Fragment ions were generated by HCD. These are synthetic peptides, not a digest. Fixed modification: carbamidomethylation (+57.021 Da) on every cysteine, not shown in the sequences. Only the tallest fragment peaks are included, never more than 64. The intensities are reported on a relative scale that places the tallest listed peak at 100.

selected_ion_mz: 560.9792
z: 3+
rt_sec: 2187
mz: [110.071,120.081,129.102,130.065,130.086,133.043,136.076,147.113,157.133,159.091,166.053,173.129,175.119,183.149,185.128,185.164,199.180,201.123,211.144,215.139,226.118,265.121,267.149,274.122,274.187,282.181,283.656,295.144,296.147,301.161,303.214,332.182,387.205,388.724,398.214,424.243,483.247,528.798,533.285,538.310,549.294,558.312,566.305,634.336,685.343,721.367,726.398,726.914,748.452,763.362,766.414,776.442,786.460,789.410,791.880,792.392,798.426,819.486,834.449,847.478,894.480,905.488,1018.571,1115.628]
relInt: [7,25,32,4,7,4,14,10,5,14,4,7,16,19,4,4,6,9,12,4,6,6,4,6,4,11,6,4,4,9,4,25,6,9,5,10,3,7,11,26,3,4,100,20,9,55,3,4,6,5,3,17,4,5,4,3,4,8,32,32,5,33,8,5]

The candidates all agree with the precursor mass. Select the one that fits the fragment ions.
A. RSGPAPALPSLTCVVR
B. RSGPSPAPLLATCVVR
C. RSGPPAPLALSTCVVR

RSGPPAPLALSTCVVR, listed as C. The counts of b and y ions that match are 14 for A, 7 for B and 20 for C.

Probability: 99%
Marked peaks: 175.119: y1 | 274.187: y2 | 533.285: y4 | 267.149: y4²⁺ | 634.336: y5 | 721.367: y6 | 834.449: y7 | 905.488: y8 | 1018.571: y9 | 1115.628: y10 | 558.312: y10²⁺ | 301.161: b3 | 398.214: b4 | 566.305: b6 | 283.656: b6²⁺ | 332.182: b7²⁺ | 776.442: b8 | 388.724: b8²⁺ | 847.478: b9 | 424.243: b9²⁺ | 538.310: a6 | 748.452: a8 | 819.486: a9 | 157.133: internal LA-CO | 173.129: internal LS-CO | 183.149: internal PL-CO | 185.128: internal LA | 201.123: internal LS | 211.144: internal PL | 282.181: internal APL | 133.043: C(cam) immonium